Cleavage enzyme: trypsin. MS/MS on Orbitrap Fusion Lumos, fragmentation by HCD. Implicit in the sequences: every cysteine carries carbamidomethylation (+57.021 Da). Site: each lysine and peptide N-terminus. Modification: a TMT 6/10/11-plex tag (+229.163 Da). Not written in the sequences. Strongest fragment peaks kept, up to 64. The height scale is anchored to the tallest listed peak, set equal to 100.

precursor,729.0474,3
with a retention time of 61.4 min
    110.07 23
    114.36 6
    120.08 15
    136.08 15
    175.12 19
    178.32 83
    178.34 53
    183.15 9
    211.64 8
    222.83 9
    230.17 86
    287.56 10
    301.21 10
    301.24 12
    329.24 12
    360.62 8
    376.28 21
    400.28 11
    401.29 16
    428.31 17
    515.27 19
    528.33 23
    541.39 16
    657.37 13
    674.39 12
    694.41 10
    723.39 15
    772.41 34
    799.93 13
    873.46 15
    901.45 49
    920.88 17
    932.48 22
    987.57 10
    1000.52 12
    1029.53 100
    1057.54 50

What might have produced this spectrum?
AVQEDEVGVPGSNSADLLR (secure, 99%)

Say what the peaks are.
175.12 y1 | 230.17 tag ion | 301.21 b1 | 400.28 b2 | 401.29 y3 | 515.27 y10++ | 528.33 b3 | 657.37 b4 | 674.39 y6 | 772.41 b5 | 901.45 b6 | 932.48 y9 | 1000.52 b7 | 1029.53 y10 | 1057.54 b8

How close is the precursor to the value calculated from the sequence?
That is an error of -1.0 ppm, since the calculated m/z is 729.0481.

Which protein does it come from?
NBAS subunit of NRZ tethering complex (NBAS, A2RRP1), residues 1390 to 1408.

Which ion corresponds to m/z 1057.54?
Peak m/z 1057.54 -> b8: the first 8 residues (AVQEDEVG), charge 1+.